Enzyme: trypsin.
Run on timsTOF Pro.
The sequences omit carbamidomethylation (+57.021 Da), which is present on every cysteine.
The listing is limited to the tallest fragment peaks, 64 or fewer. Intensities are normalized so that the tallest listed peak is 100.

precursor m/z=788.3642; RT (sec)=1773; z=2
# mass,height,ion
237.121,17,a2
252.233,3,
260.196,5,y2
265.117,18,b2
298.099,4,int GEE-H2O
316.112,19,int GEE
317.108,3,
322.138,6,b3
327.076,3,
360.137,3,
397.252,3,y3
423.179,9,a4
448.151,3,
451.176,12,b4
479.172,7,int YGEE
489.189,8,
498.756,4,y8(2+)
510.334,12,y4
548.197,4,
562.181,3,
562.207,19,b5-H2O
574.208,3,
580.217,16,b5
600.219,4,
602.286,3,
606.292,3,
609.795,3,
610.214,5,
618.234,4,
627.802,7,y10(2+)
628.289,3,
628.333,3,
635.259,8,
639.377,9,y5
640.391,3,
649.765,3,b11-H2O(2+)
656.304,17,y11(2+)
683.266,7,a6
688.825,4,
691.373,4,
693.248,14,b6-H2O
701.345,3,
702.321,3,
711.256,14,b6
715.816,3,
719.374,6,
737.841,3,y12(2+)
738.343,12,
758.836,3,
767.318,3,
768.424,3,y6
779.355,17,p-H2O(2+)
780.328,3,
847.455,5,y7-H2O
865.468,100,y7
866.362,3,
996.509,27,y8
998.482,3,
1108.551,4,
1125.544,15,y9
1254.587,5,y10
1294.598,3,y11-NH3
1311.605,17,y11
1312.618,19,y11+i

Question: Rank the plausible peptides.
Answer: TYGEEMPEEIHLK (near certain)

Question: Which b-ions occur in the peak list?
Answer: b2, b3, b4, b5 and b6.